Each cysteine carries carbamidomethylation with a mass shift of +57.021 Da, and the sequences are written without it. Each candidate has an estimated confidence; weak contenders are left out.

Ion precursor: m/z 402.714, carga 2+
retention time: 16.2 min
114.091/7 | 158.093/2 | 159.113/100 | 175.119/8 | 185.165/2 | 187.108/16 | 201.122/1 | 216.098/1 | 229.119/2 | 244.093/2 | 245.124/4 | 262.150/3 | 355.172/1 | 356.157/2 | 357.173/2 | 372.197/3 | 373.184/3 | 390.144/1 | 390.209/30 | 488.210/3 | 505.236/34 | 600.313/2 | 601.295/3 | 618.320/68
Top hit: SVIDQSR
Est. probability: 99%
Lower-ranked matches: n/a
PTMs: none; Molecular formula: C32H57N11O13; Theoretical neutral mass: 803.4137 Da; Bond coverage: 5 of 6; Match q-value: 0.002; Organism: Homo sapiens
Annotation:
y1-NH3+	158.093
a2+	159.113
y1+	175.119
b2+	187.108
internal ID-CO	201.122
internal QS	216.098
internal ID	229.119
internal DQ	244.093
y2-NH3+	245.124
y2+	262.150
y3-H2O+	372.197
y3-NH3+	373.184
y3+	390.209
y4-NH3+	488.210
y4+	505.236
y5-H2O+	600.313
y5-NH3+	601.295
y5+	618.320

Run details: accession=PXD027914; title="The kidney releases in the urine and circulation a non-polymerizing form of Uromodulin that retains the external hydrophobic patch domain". The sample material stems from Homo sapiens. Sample conditions: material: urine; method: Orbitrap Exploris 480, FAIMS 3 compensation voltages, 180 min gradient. Protease used: trypsin. MS2 fragmentation method: HCD.